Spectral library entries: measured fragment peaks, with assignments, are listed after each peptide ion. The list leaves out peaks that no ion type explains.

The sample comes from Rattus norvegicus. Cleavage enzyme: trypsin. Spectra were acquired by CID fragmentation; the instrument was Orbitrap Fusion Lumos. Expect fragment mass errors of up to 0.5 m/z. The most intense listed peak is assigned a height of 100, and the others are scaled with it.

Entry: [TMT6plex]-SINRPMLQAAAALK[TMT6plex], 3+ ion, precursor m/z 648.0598
(376.22, 31%) "y1"
(489.29, 33%) "y2"
(560.06, 100%) "y3"
(585.43, 33%) "b8++"
(620.70, 28%) "b9++"
(631.35, 49%) "y4"
(632.32, 26%) "y4 M+1"
(642.06, 71%) "precursor-H2O+++"
(656.53, 19%) "b10++"
(702.36, 25%) "y5"
(727.45, 46%) "b12++"
(783.98, 31%) "b13++"
Assignment confidence: 0.99